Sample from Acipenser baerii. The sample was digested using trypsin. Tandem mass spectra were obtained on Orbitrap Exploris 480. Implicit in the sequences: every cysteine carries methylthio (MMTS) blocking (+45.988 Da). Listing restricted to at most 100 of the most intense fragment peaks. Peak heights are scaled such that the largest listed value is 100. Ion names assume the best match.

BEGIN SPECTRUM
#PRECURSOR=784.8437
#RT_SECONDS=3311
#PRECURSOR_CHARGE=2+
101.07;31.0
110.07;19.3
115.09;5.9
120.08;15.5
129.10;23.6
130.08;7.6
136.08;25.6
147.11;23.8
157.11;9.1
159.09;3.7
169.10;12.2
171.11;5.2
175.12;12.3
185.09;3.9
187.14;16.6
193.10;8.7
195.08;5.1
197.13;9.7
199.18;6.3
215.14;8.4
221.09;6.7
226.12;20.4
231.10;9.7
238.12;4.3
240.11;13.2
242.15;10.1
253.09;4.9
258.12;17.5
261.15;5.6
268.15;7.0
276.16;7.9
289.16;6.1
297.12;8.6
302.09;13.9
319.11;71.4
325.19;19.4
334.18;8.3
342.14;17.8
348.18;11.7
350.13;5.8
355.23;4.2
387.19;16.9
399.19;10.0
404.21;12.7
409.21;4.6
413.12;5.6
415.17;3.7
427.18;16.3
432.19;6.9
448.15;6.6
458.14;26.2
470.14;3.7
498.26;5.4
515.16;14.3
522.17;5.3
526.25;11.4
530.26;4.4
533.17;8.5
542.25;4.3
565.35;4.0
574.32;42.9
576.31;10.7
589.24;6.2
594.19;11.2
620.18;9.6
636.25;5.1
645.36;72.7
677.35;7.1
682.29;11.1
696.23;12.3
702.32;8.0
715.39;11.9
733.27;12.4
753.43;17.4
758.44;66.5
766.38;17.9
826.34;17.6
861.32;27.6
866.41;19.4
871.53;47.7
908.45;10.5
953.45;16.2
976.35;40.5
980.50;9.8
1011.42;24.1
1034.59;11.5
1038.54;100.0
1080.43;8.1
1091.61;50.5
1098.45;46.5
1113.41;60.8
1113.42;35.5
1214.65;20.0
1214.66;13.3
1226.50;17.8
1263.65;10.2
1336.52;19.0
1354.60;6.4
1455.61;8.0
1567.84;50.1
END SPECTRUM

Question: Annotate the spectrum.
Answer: 175.12: y1 +R, 620.18: y4 +FCC, 733.27: y5 +I, 861.32: y6 +Q, 976.35: y7 +D, 1113.41: y8 +H, 1226.50: y9 +I, 1455.61: y11 +TQ, 215.14: b2 +LT, 157.11: y1-H2O, 1336.52: y10-H2O, 197.13: b2-H2O, 325.19: b3-H2O, 576.31: b5-NH3, 187.14: a2, 101.07: imm Q, 110.07: imm H, 120.08: imm F

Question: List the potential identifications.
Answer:
1) LTQIHDQIFCCR, probability 0.99

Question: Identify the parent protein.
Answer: Proteasome subunit beta (EOD39_21566, A0A444USC0, Acipenser ruthenus), residues 63 to 74; number of other genes with the same peptide: 1.